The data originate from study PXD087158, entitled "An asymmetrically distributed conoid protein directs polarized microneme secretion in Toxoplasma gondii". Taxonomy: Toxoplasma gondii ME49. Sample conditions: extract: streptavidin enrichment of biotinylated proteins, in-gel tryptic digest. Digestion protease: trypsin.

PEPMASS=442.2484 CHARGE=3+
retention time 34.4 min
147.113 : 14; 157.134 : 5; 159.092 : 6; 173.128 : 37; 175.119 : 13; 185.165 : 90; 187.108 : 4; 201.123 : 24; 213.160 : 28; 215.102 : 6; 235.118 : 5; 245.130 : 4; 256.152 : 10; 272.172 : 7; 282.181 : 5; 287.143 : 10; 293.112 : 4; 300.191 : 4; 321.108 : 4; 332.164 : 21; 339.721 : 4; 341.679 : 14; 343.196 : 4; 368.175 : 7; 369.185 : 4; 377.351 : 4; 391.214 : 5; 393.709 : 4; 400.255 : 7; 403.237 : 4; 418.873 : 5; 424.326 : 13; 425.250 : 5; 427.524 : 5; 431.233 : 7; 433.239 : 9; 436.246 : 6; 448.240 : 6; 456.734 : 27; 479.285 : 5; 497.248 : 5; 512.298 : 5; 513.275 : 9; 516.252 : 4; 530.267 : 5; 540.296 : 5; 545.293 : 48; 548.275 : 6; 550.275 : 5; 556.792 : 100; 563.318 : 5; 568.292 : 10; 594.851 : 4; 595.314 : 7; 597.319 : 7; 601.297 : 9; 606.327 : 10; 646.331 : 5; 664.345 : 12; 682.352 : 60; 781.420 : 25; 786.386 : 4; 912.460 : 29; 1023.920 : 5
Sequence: LVSLMVHPETAK
Reliability: 99%
Modifications: none
Formula: C59H101N15O17S
Mass error: +1.0 ppm
Share of listed intensity explained: 69%
Cleavages seen: 9 of 11
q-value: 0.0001
Protein: CRAL/TRIO domain-containing protein (TGME49_203390, S8F936)
Neutral mass: 1323.723 Da
Residues the ladder does not order: E9-A11
Peak annotations:
147.113 → y1
448.240 → y4
545.293 → y5
682.352 → y6
341.679 → y6(2+)
781.420 → y7
391.214 → y7(2+)
912.460 → y8
456.734 → y8(2+)
513.275 → y9(2+)
556.792 → y10(2+)
606.327 → y11(2+)
213.160 → b2
300.191 → b3
201.123 → y2-NH3
664.345 → y6-H2O
548.275 → y10-NH3(2+)
597.319 → y11-H2O(2+)
282.181 → b3-H2O
185.165 → a2
436.246 → parent-H2O(3+)
187.108 → int(VS)
235.118 → int(HP)
245.130 → int(LM)
332.164 → int(SLM)
368.175 → int(MVH)
431.233 → int(VSLM)